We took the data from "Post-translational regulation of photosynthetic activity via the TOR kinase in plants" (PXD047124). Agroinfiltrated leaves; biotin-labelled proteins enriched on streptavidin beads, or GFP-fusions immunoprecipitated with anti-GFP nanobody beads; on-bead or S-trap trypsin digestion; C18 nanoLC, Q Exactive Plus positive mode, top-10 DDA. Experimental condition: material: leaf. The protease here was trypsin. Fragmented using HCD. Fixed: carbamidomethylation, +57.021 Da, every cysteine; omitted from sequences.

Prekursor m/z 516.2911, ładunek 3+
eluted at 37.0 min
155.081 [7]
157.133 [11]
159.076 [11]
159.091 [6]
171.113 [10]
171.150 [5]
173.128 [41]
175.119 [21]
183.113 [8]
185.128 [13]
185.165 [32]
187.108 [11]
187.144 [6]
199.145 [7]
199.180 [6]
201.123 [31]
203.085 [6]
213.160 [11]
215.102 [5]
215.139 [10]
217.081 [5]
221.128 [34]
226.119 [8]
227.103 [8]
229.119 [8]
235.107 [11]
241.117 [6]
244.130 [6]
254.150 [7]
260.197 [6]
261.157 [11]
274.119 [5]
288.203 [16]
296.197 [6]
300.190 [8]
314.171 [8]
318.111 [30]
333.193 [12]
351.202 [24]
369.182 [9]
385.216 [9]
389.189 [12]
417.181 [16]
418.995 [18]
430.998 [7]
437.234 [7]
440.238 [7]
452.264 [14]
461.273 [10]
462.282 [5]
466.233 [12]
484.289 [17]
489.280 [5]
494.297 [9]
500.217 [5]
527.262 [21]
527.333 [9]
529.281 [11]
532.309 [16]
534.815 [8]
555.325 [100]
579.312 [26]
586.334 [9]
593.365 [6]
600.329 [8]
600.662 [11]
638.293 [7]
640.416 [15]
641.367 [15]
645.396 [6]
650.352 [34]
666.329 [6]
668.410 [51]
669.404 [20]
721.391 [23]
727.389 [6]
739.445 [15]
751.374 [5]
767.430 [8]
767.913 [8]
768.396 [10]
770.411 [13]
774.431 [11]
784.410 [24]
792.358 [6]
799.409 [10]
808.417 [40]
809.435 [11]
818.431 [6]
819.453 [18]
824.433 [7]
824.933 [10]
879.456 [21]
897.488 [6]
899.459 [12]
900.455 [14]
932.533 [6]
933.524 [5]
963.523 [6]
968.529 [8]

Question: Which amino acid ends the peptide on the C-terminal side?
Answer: Lysine (K)

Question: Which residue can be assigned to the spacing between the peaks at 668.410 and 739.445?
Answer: The distance between the peaks is 71.035, which fits the residue mass of alanine (A), 71.037.

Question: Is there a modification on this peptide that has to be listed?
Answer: Modifications to report: none.

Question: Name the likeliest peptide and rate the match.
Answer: REVVAIASAALDGFK 99%

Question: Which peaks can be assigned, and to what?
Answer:
b5 555.325
b6 668.410
y8 808.417
y6 650.352
y5 579.312
y3 351.202
y7 721.391
y9 879.456
b4 484.289
b11-H2O^2+ 532.309
b7 739.445
a6 640.416
y3-H2O 333.193
y4 466.233
b3 385.216
a5 527.333
y9^2+ 440.238

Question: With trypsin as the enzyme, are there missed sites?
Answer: 1, after R1.

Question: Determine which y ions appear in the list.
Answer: y3, y4, y5, y6, y7, y8 and y9.

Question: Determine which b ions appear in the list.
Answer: b3, b4, b5, b6 and b7.